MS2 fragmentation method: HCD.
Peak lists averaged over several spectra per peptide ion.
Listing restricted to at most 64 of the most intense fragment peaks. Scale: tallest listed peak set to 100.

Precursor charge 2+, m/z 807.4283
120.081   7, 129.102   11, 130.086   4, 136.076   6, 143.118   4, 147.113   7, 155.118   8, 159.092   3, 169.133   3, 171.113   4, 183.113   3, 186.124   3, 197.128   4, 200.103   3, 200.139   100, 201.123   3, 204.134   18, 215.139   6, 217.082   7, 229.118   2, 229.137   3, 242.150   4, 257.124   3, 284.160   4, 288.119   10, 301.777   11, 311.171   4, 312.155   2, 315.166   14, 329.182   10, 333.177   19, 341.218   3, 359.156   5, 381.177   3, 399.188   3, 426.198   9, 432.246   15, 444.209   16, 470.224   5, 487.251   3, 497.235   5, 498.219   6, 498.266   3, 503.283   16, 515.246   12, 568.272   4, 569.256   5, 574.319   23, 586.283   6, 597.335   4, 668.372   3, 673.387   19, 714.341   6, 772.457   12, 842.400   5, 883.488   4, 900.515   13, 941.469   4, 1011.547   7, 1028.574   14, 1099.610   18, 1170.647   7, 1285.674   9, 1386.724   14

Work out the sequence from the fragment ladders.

For the precursor at m/z 807.4283 in charge state 2+, the neutral mass is 1612.842 Da.

y ladder, starting at 19.018 for water plus a proton, read from the C-terminus:
y1 147.113: +128.095 = K
y2 204.134: +57.021 = G
y3 333.177: +129.043 = E
y4 432.246: +99.069 = V
y5 503.283: +71.037 = A
y6 574.319: +71.036 = A
y7 673.387: +99.068 = V
y8 772.457: +99.070 = V
y9 900.515: +128.058 = Q
y10 1028.574: +128.059 = Q
y11 1099.610: +71.036 = A
y12 1170.647: +71.037 = A
y13 1285.674: +115.027 = D
y14 1386.724: +101.050 = T
Step from the last y ion to MH+: 227.13 = a gap that could be A + R, or L/I + N, or Q + V

Take a proton (1.007) as the start and read the b series from the N-terminus:
b? 329.182: +328.175 = an open gap
b? 444.209: +115.027 = D
b? 515.246: +71.037 = A
b? 586.283: +71.037 = A
b? 714.341: +128.058 = Q
b? 842.400: +128.059 = Q
b? 941.469: +99.069 = V

Together the steps give <gap 227.13>TDAAQQVVAAVEGK, with each open stretch written as its mass.

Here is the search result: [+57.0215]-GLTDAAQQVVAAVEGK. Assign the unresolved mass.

Gap 227.13 -> [+57.0215]-GL (227.127)
Peptide mass: 1612.842 Da (calculated).

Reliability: 99%
What each peak is: 129.102 (y1-H2O); 130.086 (y1-NH3); 143.118 (int(VA-CO)); 147.113 (y1); 171.113 (int(VA)); 186.124 (y2-H2O); 197.128 (int(LT-H2O)); 200.103 (int(AQ)); 200.139 (a2); 201.123 (int(VE-CO)); 204.134 (y2); 215.139 (int(LT)); 217.082 (int(TD)); 229.118 (int(VE)); 242.150 (int(VAA)); 257.124 (int(QQ)); 288.119 (int(TDA)); 311.171 (b3-H2O); 315.166 (y3-H2O); 329.182 (b3); 333.177 (y3); 341.218 (int(VVAA)); 359.156 (int(TDAA)); 426.198 (b4-H2O); 432.246 (y4); 444.209 (b4); 487.251 (a5); 497.235 (b5-H2O); 503.283 (y5); 515.246 (b5); 568.272 (b6-H2O); 574.319 (y6); 586.283 (b6); 673.387 (y7); 714.341 (b7); 772.457 (y8); 842.400 (b8); 883.488 (y9-NH3); 900.515 (y9); 941.469 (b9); 1011.547 (y10-NH3); 1028.574 (y10); 1099.610 (y11); 1170.647 (y12); 1285.674 (y13); 1386.724 (y14)